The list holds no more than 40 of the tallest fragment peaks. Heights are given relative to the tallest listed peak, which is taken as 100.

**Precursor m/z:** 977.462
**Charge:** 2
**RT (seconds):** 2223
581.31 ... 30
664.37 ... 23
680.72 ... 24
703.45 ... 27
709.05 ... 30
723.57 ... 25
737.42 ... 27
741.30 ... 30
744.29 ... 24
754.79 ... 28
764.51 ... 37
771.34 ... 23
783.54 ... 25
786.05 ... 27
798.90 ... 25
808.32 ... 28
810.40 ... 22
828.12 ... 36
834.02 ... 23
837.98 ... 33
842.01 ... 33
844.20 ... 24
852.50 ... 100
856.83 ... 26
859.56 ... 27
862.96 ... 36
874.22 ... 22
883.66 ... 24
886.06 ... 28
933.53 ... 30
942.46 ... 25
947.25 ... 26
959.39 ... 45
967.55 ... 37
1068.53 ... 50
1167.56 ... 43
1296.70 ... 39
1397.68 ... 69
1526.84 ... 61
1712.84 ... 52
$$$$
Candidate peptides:
1. LQSVETEVTEAWAD[Carbamidomethyl]YR | 70%
Fragment matches: y(4) = 581.31, y(14)++ = 856.83, y(7) = 967.55, y(8) = 1068.53, y(9) = 1167.56, y(10) = 1296.70, y(11) = 1397.68, y(12) = 1526.84, y(14) = 1712.84

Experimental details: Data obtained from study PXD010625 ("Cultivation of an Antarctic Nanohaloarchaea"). Proteolysis: trypsin. Instrument used: Orbitrap Fusion Lumos. Fragment tolerance: 0.5 m/z.